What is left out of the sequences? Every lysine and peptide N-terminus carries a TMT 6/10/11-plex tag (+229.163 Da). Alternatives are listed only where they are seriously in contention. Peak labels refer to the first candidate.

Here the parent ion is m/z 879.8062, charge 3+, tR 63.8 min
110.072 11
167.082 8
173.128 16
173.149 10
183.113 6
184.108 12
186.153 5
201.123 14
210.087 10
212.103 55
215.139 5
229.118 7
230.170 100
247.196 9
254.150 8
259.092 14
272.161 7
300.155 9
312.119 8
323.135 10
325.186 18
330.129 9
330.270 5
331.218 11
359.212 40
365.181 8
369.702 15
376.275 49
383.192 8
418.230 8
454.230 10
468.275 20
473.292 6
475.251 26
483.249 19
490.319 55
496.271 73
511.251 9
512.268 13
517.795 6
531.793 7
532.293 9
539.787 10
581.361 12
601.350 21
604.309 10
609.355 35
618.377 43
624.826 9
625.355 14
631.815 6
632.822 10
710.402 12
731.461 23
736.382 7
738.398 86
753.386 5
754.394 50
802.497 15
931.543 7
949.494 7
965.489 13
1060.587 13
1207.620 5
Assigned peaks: 376.28 is y1 +K | 490.32 is y2 +N | 618.38 is y3 +Q | 731.46 is y4 +I | 802.50 is y5 +A | 931.54 is y6 +E | 1060.59 is y7 +E | 359.21 is b1 +E | 496.27 is b2 +H | 609.36 is b3 +L | 738.40 is b4 +E | 369.70 is b4++ | 965.49 is b6 +P(ox)N | 483.25 is b6++ | 539.79 is b7++ +L | 1207.62 is b8 +E | 604.31 is b8++ | 632.82 is b9++ +G | 473.29 is y2-NH3 | 601.35 is y3-NH3 | 331.22 is a1 | 468.28 is a2 | 581.36 is a3 | 710.40 is a4 | 173.13 is int(TV-CO) | 183.11 is int(TV-H2O) | 201.12 is int(TV) | 215.14 is int(LT) | 229.12 is int(VE) | 254.15 is int(GLT-H2O) | 259.09 is int(EE) | 272.16 is int(GLT) | 300.16 is int(LEG) | 312.12 is int(EEA-H2O) | 330.13 is int(EEA) | 110.07 is immonium H | 230.17 is cleaved tag
Leading candidate: EHLEP(ox)NLEGLTVEEAIQNK (45%) / EH(ox)LEPNLEGLTVEEAIQNK (10%) / anything else (45%)
Measured neutral mass: 2636.397 Da

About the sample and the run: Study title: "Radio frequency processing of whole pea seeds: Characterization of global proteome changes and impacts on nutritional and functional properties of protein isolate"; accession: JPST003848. This one is from Lathyrus oleraceus subsp. oleraceus. Recorded for this sample: material: seed protein isolate. The proteins had been digested by trypsin. Acquisition: HCD on Q Exactive.